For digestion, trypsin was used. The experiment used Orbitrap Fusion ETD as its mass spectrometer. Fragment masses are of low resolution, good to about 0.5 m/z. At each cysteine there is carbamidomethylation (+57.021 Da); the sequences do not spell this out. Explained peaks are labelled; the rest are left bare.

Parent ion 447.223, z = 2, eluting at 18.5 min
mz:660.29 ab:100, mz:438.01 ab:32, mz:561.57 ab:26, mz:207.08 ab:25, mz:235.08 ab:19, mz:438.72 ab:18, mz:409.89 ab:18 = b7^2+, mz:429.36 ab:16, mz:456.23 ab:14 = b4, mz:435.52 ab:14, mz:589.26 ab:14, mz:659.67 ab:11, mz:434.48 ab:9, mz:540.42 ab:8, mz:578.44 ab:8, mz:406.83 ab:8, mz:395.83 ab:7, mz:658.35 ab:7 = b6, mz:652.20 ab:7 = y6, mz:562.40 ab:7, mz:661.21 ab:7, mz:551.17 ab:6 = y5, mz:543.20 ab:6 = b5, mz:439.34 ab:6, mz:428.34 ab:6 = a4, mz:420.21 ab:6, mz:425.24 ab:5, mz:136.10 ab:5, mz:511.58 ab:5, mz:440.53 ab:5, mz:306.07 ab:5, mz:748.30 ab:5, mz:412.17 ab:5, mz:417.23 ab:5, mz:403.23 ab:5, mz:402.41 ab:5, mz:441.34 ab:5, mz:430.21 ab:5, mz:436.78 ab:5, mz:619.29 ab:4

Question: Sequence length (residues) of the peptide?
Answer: Number of residues: 8.

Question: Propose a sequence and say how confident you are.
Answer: KITISDCG
Confidence: confident

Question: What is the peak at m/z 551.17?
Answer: m/z 551.17: y5, the last 5 residues (ISDCG), charge 1+.

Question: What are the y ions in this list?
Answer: y5 and y6.

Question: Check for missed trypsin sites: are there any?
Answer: Uncut after K1; total 1.